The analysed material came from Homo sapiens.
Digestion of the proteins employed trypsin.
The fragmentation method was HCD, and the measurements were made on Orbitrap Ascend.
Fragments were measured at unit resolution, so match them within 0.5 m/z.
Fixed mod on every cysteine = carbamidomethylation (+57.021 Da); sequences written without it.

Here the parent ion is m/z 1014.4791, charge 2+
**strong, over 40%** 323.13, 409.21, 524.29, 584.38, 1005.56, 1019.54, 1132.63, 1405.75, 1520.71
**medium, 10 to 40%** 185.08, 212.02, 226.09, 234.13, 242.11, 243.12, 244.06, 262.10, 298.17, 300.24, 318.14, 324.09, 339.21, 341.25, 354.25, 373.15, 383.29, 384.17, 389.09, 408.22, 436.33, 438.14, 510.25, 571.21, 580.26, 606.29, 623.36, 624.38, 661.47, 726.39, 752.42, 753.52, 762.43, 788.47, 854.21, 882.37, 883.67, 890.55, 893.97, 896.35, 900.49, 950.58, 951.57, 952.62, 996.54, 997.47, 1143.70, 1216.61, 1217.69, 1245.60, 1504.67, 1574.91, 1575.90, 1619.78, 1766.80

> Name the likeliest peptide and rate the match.
TCFVDCLIEQTHPEIR(+10.01) [firm, 99%]

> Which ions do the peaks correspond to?
* 185.08 = y_1
* 298.17 = y_2
* 524.29 = y_4
* 661.47 = y_5
* 762.43 = y_6
* 890.55 = y_7
* 1019.54 = y_8
* 510.25 = y_8++
* 1132.63 = y_9
* 1245.60 = y_10
* 1405.75 = y_11
* 1520.71 = y_12
* 1619.78 = y_13
* 1766.80 = y_14
* 262.10 = b_2
* 409.21 = b_3
* 896.35 = b_7
* 1504.67 = b_12
* 234.13 = a_2
* 623.36 = b_5 or y_10++
* 1005.56 = precursor-H2O++

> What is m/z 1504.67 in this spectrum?
m/z 1504.67 is identified as b_12, representing the first 12 residues (TCFVDCLIEQTH), charge 1+.

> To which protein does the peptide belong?
116 kDa U5 small nuclear ribonucleoprotein component (EFTUD2, Q15029), residues 143 to 158.

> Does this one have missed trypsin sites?
The peptide contains none.